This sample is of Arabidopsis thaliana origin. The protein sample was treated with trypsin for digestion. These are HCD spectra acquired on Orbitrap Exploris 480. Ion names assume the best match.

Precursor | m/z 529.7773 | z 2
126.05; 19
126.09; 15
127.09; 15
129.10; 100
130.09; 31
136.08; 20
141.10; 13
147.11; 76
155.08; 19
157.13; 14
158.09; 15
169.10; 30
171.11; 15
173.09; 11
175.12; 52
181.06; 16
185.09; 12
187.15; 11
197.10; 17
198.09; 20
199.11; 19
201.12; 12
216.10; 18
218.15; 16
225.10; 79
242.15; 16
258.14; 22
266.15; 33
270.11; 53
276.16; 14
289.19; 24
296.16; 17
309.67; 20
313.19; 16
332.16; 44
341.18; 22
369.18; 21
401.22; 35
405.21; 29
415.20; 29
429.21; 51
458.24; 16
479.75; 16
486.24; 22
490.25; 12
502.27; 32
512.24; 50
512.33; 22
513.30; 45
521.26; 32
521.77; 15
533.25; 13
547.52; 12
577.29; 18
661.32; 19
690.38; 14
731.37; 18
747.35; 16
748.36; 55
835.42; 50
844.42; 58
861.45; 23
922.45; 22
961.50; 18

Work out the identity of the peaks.
147.11: y1
405.21: y4
577.29: y6
690.38: y7
961.50: y10
155.08: b2
270.11: b3
369.18: b4
129.10: y1-H2O
130.09: y1-NH3
458.24: y5-H2O
127.09: a2
341.18: a4
521.26: precursor-NH3++

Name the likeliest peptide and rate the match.
PGDVITASNGK
Probability correct: 98%

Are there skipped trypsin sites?
No missed cleavages.

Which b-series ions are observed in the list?
b2, b3 and b4.

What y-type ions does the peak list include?
y1, y4, y6, y7 and y10.